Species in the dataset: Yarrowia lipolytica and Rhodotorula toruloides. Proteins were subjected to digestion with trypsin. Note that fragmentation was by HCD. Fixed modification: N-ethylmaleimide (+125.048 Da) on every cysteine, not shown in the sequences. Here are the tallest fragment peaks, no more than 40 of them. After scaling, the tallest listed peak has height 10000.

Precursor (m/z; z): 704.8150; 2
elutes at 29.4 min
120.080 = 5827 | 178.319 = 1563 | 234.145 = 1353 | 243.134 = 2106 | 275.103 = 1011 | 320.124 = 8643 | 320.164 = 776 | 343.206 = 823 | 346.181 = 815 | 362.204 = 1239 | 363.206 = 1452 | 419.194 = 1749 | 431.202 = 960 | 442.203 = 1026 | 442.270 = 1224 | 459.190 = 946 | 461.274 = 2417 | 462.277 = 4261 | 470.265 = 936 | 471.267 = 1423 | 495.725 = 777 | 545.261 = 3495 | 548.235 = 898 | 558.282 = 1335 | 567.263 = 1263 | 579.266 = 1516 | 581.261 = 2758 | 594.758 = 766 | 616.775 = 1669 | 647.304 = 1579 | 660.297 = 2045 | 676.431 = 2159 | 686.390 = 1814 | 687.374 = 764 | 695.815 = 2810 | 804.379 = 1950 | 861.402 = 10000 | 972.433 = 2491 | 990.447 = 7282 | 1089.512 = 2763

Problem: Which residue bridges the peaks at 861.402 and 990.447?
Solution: The peaks are 129.045 apart, matching glutamate (E) with residue mass 129.043.

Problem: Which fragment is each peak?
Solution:
ion	m/z
y5	442.203
y6 +H	579.266
y8 +PQ	804.379
y9 +G	861.402
y9²⁺	431.202
y10 +E	990.447
y10²⁺	495.725
y11 +V	1089.512
y11²⁺	545.261
y13²⁺ +GF	647.304
b3 +DGF	320.124
b4 +V	419.194
b5 +E	548.235
b11²⁺	581.261
b12²⁺ +A	616.775
b13²⁺ +S	660.297
y10-H2O	972.433
precursor-H2O²⁺	695.815
F immonium	120.080

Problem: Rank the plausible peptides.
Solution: {"DGFVEGPQHGHASA": "99%"}